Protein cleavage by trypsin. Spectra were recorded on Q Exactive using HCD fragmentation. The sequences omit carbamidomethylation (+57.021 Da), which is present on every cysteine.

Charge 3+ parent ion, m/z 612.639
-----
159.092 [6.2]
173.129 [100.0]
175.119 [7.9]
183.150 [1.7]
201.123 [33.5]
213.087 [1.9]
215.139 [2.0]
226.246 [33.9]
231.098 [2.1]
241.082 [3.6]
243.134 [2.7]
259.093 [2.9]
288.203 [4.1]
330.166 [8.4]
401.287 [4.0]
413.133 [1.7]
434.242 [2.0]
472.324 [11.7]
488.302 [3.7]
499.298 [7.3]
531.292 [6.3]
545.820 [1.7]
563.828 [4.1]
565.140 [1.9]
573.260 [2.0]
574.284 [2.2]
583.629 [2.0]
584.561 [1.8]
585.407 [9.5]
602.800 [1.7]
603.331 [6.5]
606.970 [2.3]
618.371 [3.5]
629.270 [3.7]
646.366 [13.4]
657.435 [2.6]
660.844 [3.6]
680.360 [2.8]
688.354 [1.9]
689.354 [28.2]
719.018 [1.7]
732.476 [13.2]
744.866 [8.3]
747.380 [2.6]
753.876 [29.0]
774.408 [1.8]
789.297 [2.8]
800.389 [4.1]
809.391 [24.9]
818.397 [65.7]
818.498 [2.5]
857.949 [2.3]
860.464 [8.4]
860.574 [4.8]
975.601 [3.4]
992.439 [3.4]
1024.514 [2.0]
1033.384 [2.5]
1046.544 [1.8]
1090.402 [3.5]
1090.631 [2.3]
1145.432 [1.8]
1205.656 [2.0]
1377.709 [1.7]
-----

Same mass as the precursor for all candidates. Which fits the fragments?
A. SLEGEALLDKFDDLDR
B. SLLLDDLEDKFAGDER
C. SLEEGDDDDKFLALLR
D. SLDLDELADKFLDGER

Choose C, SLEEGDDDDKFLALLR. Matched b and y ions: 6 for A, 3 for B, 20 for C and 3 for D.

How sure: 0.99
Fragment annotation: [(173.129, "a2"), (818.397, "y14^2+"), (201.123, "b2"), (753.876, "y13^2+"), (689.354, "y12^2+"), (809.391, "y14-18^2+"), (732.476, "y6"), (472.324, "y4"), (585.407, "y5"), (330.166, "b3"), (744.866, "y13-18^2+"), (175.119, "y1"), (603.331, "y10^2+"), (860.574, "y7"), (288.203, "y2"), (401.287, "y3"), (488.302, "y8^2+"), (660.844, "y11^2+"), (241.082, "internal-EE-18"), (975.601, "y8"), (259.093, "internal-EE"), (243.134, "internal-LE"), (1090.631, "y9"), (231.098, "internal-EE-28"), (1205.656, "y10"), (215.139, "internal-LE-28"), (583.629, "y15^3+"), (545.820, "y9^2+"), (1377.709, "y12")]